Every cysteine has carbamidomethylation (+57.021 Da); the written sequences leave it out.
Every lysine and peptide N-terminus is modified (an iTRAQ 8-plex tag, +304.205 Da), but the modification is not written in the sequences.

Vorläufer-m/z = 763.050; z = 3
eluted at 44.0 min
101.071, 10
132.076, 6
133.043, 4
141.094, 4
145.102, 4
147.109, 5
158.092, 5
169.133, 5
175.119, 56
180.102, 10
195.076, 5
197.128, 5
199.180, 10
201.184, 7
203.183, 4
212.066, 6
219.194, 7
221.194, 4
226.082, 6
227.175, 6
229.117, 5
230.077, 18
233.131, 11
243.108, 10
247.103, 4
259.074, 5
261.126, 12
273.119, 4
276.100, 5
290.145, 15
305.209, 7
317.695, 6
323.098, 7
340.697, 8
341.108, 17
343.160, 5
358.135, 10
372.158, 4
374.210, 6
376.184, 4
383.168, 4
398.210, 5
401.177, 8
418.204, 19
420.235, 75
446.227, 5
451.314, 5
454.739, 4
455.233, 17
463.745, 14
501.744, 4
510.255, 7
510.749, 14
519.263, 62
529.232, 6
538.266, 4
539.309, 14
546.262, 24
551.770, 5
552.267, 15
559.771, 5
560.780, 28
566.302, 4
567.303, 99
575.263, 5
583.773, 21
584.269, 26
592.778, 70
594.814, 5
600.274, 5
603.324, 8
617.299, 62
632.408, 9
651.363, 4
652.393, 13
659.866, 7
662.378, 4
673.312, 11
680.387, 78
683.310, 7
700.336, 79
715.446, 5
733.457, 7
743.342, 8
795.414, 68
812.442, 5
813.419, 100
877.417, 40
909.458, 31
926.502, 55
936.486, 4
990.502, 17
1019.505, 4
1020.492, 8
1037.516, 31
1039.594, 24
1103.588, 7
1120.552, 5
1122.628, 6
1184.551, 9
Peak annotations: y(1) +R = 175.119, y(2) +D = 290.145, y(3) +Q = 418.204, y(4) +Q = 546.262, y(5) +A = 617.299, y(7) +LM[Oxidation] = 877.417, y(8) +L = 990.502, y(9) +L = 1103.588, b(1) +D = 420.235, b(2) +F = 567.303, b(3) +I = 680.387, b(4) +D = 795.414, b(5) +N = 909.458, b(6) +Q = 1037.516, b(7) +M[Oxidation] = 1184.551, y(1)-NH3 = 158.092, y(2)-NH3 = 273.119, y(3)-NH3 = 401.177, y(4)-NH3 = 529.232, y(5)-NH3 = 600.274, y(6)-CH4SO = 700.336, y(7)-CH4SO = 813.419, y(8)-CH4SO = 926.502, y(9)-CH4SO = 1039.594, b(3)-H2O = 662.378, b(6)-H2O = 1019.505, b(6)-NH3 = 1020.492, b(7)-CH4SO = 1120.552, a(2) = 539.309, a(3) = 652.393, int(LL-CO) = 199.180, int(LL) = 227.175, int(ID) = 229.117, int(DN) = 230.077, int(M[Oxidation]L-CO) = 233.131, int(NQ) = 243.108, int(M[Oxidation]L) = 261.126, int(QM[Oxidation]) = 276.100, int(IDN) = 343.160, int(DNQ) = 358.135, int(M[Oxidation]LL) = 374.210, int(FID) = 376.184, Imm-Q = 101.071, whole tag = 305.209
Proposed sequence: DFIDNQM[Oxidation]LLLM[Oxidation]AQQDR - confident
Mods: oxidation on M7 and oxidation on M11
Calculated monoisotopic mass: 2286.1291 Da
Share of listed intensity explained: 67%
Bond coverage: 14 of 15
Order taken from the database: L10-M11

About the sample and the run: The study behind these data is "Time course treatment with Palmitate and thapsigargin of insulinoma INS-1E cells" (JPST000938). Sample origin: Rattus rattus. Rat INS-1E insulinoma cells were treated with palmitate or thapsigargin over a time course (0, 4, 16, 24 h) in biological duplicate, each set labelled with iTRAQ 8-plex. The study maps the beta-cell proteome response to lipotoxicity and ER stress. enzyme=trypsin. These are HCD spectra acquired on LTQ Orbitrap Velos.